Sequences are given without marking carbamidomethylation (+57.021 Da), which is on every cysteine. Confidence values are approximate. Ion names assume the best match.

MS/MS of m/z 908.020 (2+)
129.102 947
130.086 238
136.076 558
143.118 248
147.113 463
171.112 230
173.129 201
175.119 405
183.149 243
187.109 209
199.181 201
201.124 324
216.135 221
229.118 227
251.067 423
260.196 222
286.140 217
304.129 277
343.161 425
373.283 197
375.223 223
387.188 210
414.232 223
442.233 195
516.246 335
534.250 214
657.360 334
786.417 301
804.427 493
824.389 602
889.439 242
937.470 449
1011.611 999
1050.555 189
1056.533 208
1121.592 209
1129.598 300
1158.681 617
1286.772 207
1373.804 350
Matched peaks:
mz,ion
129.102,y1-H2O
130.086,y1-NH3
143.118,a2
147.113,y1
171.112,b2
187.109,int(VS)
201.124,int(DL-CO)
216.135,int(SK)
229.118,int(DL)
260.196,y2
286.140,int(LGD)
343.161,b4
373.283,y3
442.233,b5
657.360,b7
786.417,b8-H2O
804.427,b8
1011.611,y9
1129.598,b11
1158.681,y10
1286.772,y11
1373.804,y12
Sequence: GLGDVSKFPDLIAELLK
ID confidence: 0.99
Modified residues: none
Elemental formula: C84H139N19O25
Calculated mass: 1814.0190 Da
Bond coverage: 10 of 16
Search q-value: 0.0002
Measured neutral mass: 1814.025 Da

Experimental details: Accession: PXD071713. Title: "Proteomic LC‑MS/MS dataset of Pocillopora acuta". Source species: Pocillopora acuta. The sample: material: whole larvae (pool of 10); time: planula larva. Protein cleavage by trypsin. Recorded with HCD fragmentation (instrument: Q Exactive HF).